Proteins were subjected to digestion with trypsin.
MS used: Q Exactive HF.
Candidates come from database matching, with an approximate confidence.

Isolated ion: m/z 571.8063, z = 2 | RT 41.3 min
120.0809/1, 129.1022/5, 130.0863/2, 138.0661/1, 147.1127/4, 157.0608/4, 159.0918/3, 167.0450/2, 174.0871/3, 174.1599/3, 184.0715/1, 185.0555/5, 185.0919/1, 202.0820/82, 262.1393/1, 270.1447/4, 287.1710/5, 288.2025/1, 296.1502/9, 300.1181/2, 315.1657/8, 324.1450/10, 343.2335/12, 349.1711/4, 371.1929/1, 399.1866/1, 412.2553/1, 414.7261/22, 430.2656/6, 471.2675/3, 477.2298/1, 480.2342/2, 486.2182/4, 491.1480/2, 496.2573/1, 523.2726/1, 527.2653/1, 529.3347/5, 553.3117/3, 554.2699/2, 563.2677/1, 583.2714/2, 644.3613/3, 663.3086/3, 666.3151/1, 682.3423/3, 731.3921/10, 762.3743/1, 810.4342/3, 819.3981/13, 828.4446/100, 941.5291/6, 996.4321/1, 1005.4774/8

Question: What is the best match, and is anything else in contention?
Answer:
#1 SNIPSDVSPVK 0.99

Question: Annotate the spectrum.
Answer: y1-H2O at 129.1022, y1-NH3 at 130.0863, y1 at 147.1127, a2 at 174.0871, b2-H2O at 184.0715, b2-NH3 at 185.0555, internal-PS at 185.0919, b2 at 202.0820, a3 at 287.1710, internal-PSD at 300.1181, b3 at 315.1657, y3 at 343.2335, internal-PSDV at 399.1866, y4-H2O at 412.2553, y8++ at 414.7261, y4 at 430.2656, y9++ at 471.2675, internal-PSDVS at 486.2182, y5 at 529.3347, internal-PSDVSP at 583.2714, y6 at 644.3613, y7 at 731.3921, y8-H2O at 810.4342, y8 at 828.4446, y9 at 941.5291